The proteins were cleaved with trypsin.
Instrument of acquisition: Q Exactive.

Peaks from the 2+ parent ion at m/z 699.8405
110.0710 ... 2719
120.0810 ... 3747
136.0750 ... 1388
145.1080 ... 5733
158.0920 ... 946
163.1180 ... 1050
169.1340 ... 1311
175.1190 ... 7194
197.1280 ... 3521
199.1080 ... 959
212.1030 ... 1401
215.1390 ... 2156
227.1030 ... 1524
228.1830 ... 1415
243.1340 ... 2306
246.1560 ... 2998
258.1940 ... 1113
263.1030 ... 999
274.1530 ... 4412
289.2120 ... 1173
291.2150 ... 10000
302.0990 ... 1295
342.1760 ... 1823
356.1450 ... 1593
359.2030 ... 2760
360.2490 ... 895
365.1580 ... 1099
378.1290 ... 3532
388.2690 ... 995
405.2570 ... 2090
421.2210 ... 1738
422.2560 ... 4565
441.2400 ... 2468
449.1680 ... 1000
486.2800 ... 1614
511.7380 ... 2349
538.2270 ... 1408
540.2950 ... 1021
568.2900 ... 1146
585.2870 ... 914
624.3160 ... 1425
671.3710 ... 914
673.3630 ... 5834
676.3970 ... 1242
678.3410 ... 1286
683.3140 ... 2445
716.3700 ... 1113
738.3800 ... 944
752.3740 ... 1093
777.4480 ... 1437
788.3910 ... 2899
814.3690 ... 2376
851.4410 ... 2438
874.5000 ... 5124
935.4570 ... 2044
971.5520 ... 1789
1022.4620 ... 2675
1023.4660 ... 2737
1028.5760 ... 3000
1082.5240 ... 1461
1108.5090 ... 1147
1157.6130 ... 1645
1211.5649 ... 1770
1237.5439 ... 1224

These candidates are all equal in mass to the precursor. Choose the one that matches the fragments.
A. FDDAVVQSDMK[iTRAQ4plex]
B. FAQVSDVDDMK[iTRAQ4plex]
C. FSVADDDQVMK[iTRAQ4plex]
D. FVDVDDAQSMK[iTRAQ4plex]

FDDAVVQSDMK[iTRAQ4plex], choice A.

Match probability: 99%
Ion assignments: 291.22 y1+; 422.26 y2+; 624.32 y4+; 752.37 y5+; 851.44 y6+; 263.10 b2+; 378.13 b3+; 449.17 b4+; 302.10 internal DDA; 120.08 immonium F; 145.11 intact tag